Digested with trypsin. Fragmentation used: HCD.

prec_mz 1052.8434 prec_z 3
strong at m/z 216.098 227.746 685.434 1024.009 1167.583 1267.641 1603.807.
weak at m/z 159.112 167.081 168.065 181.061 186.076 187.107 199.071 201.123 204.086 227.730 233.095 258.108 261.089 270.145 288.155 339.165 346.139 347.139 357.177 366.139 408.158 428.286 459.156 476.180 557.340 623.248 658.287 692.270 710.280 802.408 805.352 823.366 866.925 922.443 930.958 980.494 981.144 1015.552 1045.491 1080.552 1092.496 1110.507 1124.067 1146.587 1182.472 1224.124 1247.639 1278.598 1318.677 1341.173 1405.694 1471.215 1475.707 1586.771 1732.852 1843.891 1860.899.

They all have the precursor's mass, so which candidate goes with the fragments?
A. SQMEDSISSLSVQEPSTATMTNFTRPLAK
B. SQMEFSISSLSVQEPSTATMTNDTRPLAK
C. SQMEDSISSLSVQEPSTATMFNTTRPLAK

B - SQMEFSISSLSVQEPSTATMTNDTRPLAK. b and y ions matched in the spectrum: 8 for A, 29 for B and 8 for C.

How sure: confident
Ions assigned:
159.112  internal SV-CO
187.107  internal SV
199.071  b2-NH3
201.123  y2-NH3
216.098  b2
233.095  internal TM
258.108  internal QE
261.089  internal ME
270.145  internal SIS-H2O
288.155  internal SIS
339.165  internal VQE-H2O
347.139  b3
357.177  internal VQE
408.158  internal MEF
428.286  y4
459.156  b4-NH3
476.180  b4
623.248  b5
685.434  y6
692.270  b6-H2O
710.280  b6
802.408  y15^2+
805.352  b7-H2O
823.366  b7
866.925  y16^2+
922.443  y17-NH3^2+
930.958  y17^2+
980.494  y18^2+
981.144  y27^3+
1015.552  y9
1024.009  y19^2+
1080.552  y20^2+
1092.496  b10-H2O
1110.507  b10
1124.067  y21^2+
1146.587  y10
1167.583  y22^2+
1224.124  y23^2+
1247.639  y11
1267.641  y24^2+
1278.598  b12-H2O
1318.677  y12
1341.173  y25^2+
1405.694  y26^2+
1471.215  y27^2+
1586.771  y15-NH3
1603.807  y15
1732.852  y16
1843.891  y17-NH3
1860.899  y17